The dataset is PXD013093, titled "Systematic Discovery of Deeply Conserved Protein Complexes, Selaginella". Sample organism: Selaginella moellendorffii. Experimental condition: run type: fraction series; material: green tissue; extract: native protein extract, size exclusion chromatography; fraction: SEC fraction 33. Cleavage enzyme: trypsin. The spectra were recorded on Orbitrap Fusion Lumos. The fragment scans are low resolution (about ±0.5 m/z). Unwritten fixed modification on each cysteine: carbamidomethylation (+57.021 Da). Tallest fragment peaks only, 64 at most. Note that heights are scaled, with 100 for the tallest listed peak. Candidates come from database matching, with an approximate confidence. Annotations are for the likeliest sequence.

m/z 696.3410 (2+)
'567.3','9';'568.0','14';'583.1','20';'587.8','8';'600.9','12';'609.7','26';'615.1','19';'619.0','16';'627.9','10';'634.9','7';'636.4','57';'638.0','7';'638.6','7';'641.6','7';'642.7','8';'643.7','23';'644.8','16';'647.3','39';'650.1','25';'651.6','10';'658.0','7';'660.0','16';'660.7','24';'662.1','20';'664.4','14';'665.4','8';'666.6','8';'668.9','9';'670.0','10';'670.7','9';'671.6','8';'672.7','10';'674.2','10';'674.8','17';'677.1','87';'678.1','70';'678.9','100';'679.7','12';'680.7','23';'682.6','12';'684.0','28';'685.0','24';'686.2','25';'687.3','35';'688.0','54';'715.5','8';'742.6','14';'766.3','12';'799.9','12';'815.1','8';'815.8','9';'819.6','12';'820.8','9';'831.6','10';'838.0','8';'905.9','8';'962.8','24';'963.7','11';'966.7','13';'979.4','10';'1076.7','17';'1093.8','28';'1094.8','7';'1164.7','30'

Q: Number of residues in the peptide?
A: 13 amino acid residues.

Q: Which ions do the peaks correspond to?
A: 643.7 is y6+; 742.6 is y7+; 962.8 is y9+; 1093.8 is y10+; 1164.7 is y11+; 583.1 is y11++; 819.6 is b8-NH3+; 687.3 is precursor-H2O++; 963.7 is y9+ 13C; 1094.8 is y10+ 13C

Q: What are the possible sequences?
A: NIAMGYVSTGNHK - confident

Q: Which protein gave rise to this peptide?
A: Aminomethyltransferase (SELMODRAFT_162066, D8T8R4), residues 365 to 377 (shared; other genes: 1).

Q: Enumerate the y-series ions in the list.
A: y6, y7, y9, y10 and y11.

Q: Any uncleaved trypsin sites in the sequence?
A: No missed sites.

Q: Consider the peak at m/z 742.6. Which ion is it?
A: The ion y7+ accounts for m/z 742.6: the last 7 residues (VSTGNHK), charge 1+.